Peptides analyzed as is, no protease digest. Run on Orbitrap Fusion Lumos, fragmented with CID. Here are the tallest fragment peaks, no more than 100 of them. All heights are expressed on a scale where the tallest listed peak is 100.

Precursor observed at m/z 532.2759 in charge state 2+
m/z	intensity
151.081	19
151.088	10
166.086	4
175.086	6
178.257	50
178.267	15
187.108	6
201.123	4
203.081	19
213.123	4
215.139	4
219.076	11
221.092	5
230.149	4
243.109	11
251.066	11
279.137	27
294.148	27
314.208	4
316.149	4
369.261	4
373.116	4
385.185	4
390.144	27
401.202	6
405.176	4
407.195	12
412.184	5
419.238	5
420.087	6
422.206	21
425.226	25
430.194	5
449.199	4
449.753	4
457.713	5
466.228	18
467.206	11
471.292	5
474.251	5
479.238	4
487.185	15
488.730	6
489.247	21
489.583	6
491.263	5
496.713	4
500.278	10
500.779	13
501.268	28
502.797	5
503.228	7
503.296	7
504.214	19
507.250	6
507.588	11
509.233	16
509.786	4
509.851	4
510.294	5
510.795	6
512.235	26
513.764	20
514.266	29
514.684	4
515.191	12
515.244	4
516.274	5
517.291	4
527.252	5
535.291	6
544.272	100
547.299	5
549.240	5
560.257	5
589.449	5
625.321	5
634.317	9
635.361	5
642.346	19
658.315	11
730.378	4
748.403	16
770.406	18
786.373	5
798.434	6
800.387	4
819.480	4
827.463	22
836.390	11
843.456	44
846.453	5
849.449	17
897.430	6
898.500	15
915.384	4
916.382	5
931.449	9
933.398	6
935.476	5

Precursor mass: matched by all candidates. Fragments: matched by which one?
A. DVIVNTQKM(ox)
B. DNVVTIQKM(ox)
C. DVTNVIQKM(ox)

Option C, DVTNVIQKM(ox). Tally of matched b and y ions: 8 for A, 7 for B and 12 for C.

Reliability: 99%
What each peak is:
mz,ion
187.108,a2
230.149,y2-CH4SO
294.148,y2
316.149,b3
405.176,y3-NH3
412.184,b4-H2O
422.206,y3
425.226,y7²⁺
430.194,b4
449.753,b8²⁺
471.292,y4-CH4SO
500.278,prec-CH4SO²⁺
500.779,prec-CH4SO²⁺+i
512.235,b5-NH3
535.291,y4
625.321,b6-NH3
642.346,b6
748.403,y6
770.406,b7
849.449,y7
898.500,b8